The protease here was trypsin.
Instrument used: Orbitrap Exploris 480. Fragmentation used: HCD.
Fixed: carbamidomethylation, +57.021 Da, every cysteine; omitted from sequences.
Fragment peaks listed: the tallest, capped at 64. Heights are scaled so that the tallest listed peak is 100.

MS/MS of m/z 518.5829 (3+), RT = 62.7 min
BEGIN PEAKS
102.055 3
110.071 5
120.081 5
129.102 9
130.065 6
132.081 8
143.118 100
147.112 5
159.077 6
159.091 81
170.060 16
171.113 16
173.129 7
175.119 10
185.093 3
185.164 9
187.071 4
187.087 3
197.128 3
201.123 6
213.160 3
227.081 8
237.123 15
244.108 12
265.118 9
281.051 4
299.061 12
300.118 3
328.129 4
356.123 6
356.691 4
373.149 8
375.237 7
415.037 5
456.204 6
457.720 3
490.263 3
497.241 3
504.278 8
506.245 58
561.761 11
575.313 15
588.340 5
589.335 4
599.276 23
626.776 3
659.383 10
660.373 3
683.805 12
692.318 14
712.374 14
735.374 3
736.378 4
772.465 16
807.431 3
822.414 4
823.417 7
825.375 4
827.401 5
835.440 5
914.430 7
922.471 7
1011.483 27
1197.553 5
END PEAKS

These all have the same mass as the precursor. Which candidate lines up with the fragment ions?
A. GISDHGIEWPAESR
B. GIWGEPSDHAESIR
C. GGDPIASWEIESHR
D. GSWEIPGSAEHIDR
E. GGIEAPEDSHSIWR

Candidate B.

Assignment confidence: firm, 99%
Fragment ions: imm. E (102.06); imm. H (110.07); a(2) (143.12); int(GE-CO) (159.08); imm. W (159.09); b(2) (171.11); int(SI-CO) (173.13); y(1) (175.12); int(PS) (185.09); int(GE) (187.07); int(SI) (201.12); int(WG) (244.11); int(PSD) (300.12); y(6) 2+ (356.69); int(WGE) (373.15); y(3) (375.24); y(8) 2+ (457.72); y(9)-H2O 2+ (497.24); y(4) (504.28); y(9) 2+ (506.25); y(10)-H2O 2+ (561.76); y(5) (575.31); y(11) 2+ (599.28); y(12)-NH3 2+ (683.81); y(12) 2+ (692.32); y(6) (712.37); y(7) (827.40); y(8) (914.43); y(9) (1011.48); y(11) (1197.55)